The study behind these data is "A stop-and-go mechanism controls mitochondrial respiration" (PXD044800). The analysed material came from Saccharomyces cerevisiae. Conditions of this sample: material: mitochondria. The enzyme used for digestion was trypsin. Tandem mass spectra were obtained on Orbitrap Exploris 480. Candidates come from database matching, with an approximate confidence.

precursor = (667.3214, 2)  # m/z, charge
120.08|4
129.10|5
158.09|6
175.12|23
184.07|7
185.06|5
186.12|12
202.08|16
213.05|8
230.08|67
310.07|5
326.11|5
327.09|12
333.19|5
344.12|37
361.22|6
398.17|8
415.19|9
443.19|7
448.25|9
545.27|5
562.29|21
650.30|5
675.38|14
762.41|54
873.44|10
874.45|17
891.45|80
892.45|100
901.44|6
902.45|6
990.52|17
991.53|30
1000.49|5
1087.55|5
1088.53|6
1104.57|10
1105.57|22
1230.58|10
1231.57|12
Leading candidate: NDNVESLNSSVR (prob. 0.99)
Modifications: none; Elemental formula: C52H88N18O23; Monoisotopic mass: 1332.6270 Da; Bond coverage: 9 of 11; Neutral mass: 1332.628 Da; Residues whose order the peaks leave open: N1-D2, S10-V11
Peak annotations:
- y1, 175.12
- y3, 361.22
- y4, 448.25
- y5, 562.29
- y6, 675.38
- y7, 762.41
- y8, 891.45
- y9, 990.52
- y10, 1104.57
- b2, 230.08
- b3, 344.12
- b4, 443.19
- y1-NH3, 158.09
- y5-NH3, 545.27
- y8-H2O, 873.44
- y10-NH3, 1087.55
- b2-NH3, 213.05
- b3-H2O, 326.11
- b3-NH3, 327.09
- a2, 202.08
- a4, 415.19